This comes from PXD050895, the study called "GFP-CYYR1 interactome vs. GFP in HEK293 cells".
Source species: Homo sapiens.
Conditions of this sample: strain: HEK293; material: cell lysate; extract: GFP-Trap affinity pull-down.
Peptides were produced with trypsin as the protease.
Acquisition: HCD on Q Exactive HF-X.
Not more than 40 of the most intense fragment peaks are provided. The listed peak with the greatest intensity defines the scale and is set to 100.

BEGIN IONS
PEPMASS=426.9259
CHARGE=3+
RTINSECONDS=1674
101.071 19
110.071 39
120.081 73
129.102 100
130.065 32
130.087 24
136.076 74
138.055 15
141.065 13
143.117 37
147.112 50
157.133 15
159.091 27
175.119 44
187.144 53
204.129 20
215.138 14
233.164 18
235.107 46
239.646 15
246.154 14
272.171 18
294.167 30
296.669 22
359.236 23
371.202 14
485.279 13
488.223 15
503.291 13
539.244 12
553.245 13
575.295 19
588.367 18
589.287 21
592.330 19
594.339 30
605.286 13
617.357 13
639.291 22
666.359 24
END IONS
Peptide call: RHLANVTQLVK
Probability: 0.99
Close rivals: none close
Modified residues: none
Mass error: -0.7 ppm
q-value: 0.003
Protein's organism: Homo sapiens
Neutral mass: 1277.756 Da
Assigned peaks: 101.071 is imm. Q, 110.071 is imm. H, 129.102 is y1-H2O+, 130.087 is y1-NH3+, 147.112 is y1+, 204.129 is b3++, 239.646 is b4++, 294.167 is b2+, 296.669 is b5++, 588.367 is y5+, 592.330 is b5+